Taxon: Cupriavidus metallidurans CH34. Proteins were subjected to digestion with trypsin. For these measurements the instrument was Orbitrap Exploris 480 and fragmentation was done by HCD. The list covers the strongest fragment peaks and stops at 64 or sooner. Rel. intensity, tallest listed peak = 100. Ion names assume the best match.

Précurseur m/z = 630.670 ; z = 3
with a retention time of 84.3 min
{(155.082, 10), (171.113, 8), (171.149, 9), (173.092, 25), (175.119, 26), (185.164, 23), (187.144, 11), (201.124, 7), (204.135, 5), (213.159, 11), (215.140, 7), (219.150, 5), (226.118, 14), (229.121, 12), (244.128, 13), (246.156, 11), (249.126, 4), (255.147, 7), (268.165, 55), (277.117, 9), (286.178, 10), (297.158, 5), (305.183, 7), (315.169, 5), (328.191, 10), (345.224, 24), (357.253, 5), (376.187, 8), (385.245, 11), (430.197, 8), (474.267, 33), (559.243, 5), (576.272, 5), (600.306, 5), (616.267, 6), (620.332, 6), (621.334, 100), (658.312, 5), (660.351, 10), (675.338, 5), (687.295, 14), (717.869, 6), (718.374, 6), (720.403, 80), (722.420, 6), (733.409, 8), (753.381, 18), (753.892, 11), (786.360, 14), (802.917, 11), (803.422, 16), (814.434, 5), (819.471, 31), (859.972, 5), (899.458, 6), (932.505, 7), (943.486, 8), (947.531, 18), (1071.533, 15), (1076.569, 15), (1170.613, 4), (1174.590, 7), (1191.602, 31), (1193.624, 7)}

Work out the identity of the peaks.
{"y5": 621.334, "y6": 720.403, "b3-H2O": 268.165, "y4": 474.267, "y10": 1191.602, "y7": 819.471, "y1": 175.119, "b2": 173.092, "y3": 345.224, "internal-LV-CO": 185.164, "y8": 947.531, "y13²⁺": 753.381, "y14²⁺ 13C": 803.422, "y9": 1076.569, "b10": 1071.533, "internal-DK": 244.128, "y4-NH3²⁺": 229.121, "y14²⁺": 802.917, "internal-LV": 213.159, "internal-TL-CO": 187.144, "b4": 385.245, "y2": 246.156, "y11²⁺": 660.351, "b2-H2O": 155.082, "b3": 286.178, "internal-FE": 277.117, "internal-VFE": 376.187, "internal-VA": 171.113, "internal-TL": 215.140, "y12²⁺ 13C": 718.374, "y12²⁺": 717.869, "b8": 814.434, "internal-ADK": 315.169, "internal-FE-CO": 249.126}

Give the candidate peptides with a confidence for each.
ATLVADKN[Deamidated]EQVVFEVAR (99%)

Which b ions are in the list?
b2, b3, b4, b8 and b10.

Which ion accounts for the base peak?
It is y5 at m/z 621.334: the last 5 residues (FEVAR), charge 1+.